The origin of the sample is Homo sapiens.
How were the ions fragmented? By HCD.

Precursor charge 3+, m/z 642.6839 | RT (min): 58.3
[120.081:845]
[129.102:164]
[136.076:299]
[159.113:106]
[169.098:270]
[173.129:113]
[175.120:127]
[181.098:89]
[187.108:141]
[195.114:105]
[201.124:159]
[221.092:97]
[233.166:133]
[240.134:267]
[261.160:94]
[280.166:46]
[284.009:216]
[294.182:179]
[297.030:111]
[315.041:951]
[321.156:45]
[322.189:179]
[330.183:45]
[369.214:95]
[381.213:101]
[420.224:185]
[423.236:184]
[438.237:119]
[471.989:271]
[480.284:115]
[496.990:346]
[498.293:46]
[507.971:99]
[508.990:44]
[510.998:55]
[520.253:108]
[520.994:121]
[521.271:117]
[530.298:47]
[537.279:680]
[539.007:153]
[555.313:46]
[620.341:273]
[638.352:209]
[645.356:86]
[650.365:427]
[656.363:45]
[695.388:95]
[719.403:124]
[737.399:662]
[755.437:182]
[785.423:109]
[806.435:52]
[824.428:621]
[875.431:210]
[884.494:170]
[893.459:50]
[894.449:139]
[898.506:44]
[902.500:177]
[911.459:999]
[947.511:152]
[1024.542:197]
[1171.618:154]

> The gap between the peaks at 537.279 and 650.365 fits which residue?
The peaks are 113.086 apart, matching leucine or isoleucine (L/I) with residue mass 113.084.

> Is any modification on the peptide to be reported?
Negative.

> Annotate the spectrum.
175.120	y1 +R
322.189	y2 +F
423.236	y3 +T
537.279	y4 +N
650.365	y5 +L
737.399	y6 +S
824.428	y7 +S
911.459	y8 +S
1024.542	y9 +I
1171.618	y10 +F
187.108	b2 +VS
555.313	b6
656.363	b7 +T
755.437	b8 +V
902.500	b9 +F
520.253	y4-NH3
893.459	y8-H2O
169.098	b2-H2O
240.134	b3-H2O
438.237	b5-H2O
638.352	b7-H2O
884.494	b9-H2O
159.113	a2
173.129	internal-TV-CO
201.124	internal-TV
233.166	internal-FI-CO
261.160	internal-FI
369.214	internal-APTV
498.293	internal-PTVTV
120.081	immonium F

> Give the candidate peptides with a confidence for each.
  VSAPTVTVFISSSLNTFR (confidence 99%)

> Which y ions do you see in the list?
y1, y2, y3, y4, y5, y6, y7, y8, y9 and y10.

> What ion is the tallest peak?
m/z 911.459 is assigned as y8, that is, the last 8 residues (SSSLNTFR), charge 1+.

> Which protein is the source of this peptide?
Tubulin-folding cofactor B (TBCB, Q99426), residues 6 to 23.

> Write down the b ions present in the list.
b2, b6, b7, b8 and b9.